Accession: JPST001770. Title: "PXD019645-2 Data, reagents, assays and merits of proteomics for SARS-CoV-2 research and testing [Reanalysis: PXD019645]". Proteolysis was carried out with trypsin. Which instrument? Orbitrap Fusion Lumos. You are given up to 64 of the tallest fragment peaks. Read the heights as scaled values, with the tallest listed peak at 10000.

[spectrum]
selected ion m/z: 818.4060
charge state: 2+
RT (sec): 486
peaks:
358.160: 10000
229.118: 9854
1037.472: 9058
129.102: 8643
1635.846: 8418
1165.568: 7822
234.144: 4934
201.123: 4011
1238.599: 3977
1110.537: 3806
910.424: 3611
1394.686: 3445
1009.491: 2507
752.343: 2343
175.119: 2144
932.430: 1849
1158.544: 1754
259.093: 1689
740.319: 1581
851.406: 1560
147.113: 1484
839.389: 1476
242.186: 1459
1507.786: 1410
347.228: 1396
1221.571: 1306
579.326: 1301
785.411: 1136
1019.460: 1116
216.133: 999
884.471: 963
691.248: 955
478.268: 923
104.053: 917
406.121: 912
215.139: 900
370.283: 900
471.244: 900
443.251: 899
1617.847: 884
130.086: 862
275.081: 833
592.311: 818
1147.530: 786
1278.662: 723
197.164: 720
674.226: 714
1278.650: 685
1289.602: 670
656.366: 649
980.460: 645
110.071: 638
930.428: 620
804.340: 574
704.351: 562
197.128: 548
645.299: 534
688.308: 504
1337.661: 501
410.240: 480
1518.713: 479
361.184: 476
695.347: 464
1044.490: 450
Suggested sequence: VEEIKGEVC(cam)NMISK (prob. 99%)
Share of listed intensity explained: 62%; Cleavages seen: 12 of 13; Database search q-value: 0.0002; Observed mass: 1634.797 Da
Fragment annotation: imm. M at 104.05, y1-H2O at 129.10, y1-NH3 at 130.09, y1 at 147.11, a2 at 201.12, y2-H2O at 216.13, b2 at 229.12, y2 at 234.14, internal IK at 242.19, internal EE at 259.09, internal C(cam)N at 275.08, y3 at 347.23, b3 at 358.16, internal C(cam)NM at 406.12, a4 at 443.25, b4 at 471.24, y4 at 478.27, y5 at 592.31, b11++ at 645.30, b6 at 656.37, y12-H2O++ at 695.35, y12++ at 704.35, y6 at 752.34, y7 at 851.41, b8 at 884.47, y8 at 980.46, y9-H2O at 1019.46, y9 at 1037.47, b10 at 1158.54, y10 at 1165.57, y11 at 1278.65, y13-H2O at 1518.71